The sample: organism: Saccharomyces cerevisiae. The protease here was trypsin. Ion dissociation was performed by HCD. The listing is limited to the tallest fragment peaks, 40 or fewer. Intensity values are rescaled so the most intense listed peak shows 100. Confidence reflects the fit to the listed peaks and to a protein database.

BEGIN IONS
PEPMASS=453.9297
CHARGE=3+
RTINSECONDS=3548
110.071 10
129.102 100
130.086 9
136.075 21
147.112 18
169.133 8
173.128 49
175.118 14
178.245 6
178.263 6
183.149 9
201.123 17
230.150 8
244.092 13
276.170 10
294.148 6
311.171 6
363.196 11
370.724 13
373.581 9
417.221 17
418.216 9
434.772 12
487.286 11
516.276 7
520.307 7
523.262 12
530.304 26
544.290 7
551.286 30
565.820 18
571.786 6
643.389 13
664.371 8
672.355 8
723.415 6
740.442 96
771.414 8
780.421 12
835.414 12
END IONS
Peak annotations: y1 = 175.118 | b2 = 230.150 | y6++ = 370.724 | y3 = 417.221 | y7++ = 434.772 | y4 = 530.304 | y9++ = 565.820 | y5 = 643.389 | y6-NH3 = 723.415 | y6 = 740.442
Interpretation: TKDFKPLINQR, probability 0.99
Intensity explained: 33% | Cleavages seen: 7 of 10 | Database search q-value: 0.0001 | Measured neutral mass: 1358.767 Da | Stretches of unproven order: T1-K2, D3-F4, N9-Q10